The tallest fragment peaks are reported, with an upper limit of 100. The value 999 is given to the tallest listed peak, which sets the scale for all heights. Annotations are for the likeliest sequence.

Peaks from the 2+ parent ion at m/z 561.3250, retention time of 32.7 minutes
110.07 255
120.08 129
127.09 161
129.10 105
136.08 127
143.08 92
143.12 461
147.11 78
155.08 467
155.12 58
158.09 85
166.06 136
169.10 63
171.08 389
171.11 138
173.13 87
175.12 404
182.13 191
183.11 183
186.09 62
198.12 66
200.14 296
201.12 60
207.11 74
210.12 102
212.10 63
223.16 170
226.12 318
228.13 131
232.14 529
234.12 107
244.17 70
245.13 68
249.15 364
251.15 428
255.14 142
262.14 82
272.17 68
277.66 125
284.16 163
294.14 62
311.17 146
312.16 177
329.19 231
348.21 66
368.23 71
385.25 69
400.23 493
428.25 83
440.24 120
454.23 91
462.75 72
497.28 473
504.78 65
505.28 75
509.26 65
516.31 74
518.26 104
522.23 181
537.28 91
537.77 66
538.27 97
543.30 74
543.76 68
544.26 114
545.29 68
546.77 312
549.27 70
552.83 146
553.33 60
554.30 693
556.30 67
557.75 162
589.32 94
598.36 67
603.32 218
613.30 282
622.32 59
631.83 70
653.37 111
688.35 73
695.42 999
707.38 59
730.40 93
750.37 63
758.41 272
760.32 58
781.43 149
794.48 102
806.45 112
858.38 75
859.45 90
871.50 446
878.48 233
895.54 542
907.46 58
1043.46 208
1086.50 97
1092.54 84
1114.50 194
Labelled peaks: y7 = 871.50, b2 = 251.15, y1 = 175.12, y6 = 758.41, immonium H = 110.07, a2 = 223.16, y1-17 = 158.09, y8(2+) 13C = 505.28, y8(2+) = 504.78
Leading candidate: LHINIENLR [good, 90%]
Mods: none
Elemental formula: C49H84N16O14
Calculated mass: 1120.6353 Da
Bond coverage: 4 of 8
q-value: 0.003
Observed mass: 1120.635 Da

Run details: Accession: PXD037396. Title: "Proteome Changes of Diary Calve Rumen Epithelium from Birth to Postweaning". The sample originates from Bos taurus. Experimental condition: strain: Holstein; material: rumen epithelium. Digested with trypsin. Spectra from Q Exactive HF, fragmentation method HCD.